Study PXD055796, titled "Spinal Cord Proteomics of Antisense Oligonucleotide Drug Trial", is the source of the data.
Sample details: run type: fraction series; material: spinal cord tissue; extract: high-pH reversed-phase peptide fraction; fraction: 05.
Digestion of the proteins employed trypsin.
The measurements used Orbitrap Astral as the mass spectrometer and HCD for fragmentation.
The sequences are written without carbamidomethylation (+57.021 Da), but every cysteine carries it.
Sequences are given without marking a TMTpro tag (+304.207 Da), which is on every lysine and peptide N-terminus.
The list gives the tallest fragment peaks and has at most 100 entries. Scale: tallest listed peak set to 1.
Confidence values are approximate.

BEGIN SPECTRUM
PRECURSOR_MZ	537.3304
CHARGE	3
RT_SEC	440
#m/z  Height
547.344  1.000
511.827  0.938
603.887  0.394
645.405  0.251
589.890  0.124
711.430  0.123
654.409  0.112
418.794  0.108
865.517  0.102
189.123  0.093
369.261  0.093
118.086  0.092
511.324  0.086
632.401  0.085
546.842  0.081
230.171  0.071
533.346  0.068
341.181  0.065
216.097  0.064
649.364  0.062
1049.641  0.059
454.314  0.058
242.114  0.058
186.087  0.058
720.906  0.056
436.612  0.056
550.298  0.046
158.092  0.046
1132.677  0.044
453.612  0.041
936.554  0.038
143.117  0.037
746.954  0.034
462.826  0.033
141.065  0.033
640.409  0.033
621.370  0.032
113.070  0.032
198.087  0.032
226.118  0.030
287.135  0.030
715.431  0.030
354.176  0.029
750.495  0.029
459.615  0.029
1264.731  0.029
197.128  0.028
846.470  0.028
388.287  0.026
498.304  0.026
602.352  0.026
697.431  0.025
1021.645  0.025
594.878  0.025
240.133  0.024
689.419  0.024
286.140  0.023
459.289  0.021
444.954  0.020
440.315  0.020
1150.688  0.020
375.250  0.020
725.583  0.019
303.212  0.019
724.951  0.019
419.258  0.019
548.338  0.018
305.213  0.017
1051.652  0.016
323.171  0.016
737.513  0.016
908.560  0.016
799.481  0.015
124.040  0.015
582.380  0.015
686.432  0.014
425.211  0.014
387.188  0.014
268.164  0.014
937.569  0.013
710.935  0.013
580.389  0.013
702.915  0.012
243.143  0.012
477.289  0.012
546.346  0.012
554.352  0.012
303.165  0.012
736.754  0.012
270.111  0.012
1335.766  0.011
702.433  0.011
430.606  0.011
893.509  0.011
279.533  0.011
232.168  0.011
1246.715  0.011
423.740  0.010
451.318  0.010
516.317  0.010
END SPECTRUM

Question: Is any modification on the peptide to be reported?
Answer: No, there is none to report.

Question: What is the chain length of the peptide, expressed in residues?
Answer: The peptide has 10 residues.

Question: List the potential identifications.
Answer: KVADALTNAV
Probability correct: 99%

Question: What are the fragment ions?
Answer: 547.344 = b5 2+, 511.827 = b4 2+, 603.887 = b6 2+, 645.405 = b7-H2O 2+, 711.430 = b8 2+, 654.409 = b7 2+, 418.794 = b2 2+, 189.123 = y2, 369.261 = b1 2+, 118.086 = y1, 216.097 = internal TN, 454.314 = b3 2+, 186.087 = internal NA, 158.092 = internal NA-CO, 746.954 = b9 2+, 198.087 = internal TN-H2O, 287.135 = internal TNA, 594.878 = b6-H2O 2+, 286.140 = y3-NH3, 305.213 = cleaved tag, 737.513 = b1, 387.188 = y4-NH3, 702.915 = b8-NH3 2+, 303.165 = y3, 702.433 = b8-H2O 2+